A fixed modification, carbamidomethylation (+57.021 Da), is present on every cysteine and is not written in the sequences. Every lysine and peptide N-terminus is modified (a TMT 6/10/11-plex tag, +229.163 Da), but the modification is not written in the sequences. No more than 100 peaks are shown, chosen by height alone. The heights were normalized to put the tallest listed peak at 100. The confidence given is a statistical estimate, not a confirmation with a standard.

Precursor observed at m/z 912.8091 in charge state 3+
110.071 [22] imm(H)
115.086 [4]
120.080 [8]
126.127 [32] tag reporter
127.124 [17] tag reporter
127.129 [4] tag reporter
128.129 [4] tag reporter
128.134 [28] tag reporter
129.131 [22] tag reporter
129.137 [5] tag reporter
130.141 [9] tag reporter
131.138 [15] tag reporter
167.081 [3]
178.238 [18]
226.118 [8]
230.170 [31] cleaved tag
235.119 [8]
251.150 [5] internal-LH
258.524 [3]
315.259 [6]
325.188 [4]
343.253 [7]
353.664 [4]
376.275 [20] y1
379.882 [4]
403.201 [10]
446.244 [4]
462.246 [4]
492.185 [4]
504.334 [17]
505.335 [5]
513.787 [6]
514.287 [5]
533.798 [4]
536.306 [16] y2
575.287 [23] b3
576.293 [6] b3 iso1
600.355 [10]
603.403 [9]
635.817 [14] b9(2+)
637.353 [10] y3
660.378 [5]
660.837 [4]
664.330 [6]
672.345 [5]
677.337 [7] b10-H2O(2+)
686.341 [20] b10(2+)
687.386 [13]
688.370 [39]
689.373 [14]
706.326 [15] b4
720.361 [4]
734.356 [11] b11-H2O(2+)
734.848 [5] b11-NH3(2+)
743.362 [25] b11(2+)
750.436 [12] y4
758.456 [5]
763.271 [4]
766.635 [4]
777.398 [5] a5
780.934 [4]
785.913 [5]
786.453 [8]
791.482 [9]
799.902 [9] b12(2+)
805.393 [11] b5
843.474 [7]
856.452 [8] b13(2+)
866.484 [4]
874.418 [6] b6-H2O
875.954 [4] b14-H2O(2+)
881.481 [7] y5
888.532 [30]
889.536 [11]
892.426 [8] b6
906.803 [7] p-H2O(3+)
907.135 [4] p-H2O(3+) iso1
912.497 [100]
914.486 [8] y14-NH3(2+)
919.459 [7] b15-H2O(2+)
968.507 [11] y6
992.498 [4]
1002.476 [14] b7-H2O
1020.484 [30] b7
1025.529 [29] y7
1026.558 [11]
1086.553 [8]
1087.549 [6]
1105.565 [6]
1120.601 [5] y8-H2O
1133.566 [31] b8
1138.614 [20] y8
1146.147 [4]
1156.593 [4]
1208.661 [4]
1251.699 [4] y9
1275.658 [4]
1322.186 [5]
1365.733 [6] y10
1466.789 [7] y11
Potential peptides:
#1 TEDMVSQLHTNLLGSMLTCK: 0.99
Modifications: only the fixed ones
Elemental formula: C110[13C]8H200N28[15N]2O37S3
Calculated mass: 2735.4062 Da
Backbone bonds with an ion: 17 of 19
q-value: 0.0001
Protein: 3-ketoacyl-[acyl-carrier-protein] reductase beta subunit (CBR4, A0ABI7WR85)
Protein positions: 97-116
Residues the ladder does not order: T1-D3

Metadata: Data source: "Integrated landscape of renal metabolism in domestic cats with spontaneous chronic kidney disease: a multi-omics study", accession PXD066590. Species of origin: Felis catus. Experimental condition: material: kidney medulla. Protease used: trypsin. Acquisition instrument: Orbitrap Fusion Lumos.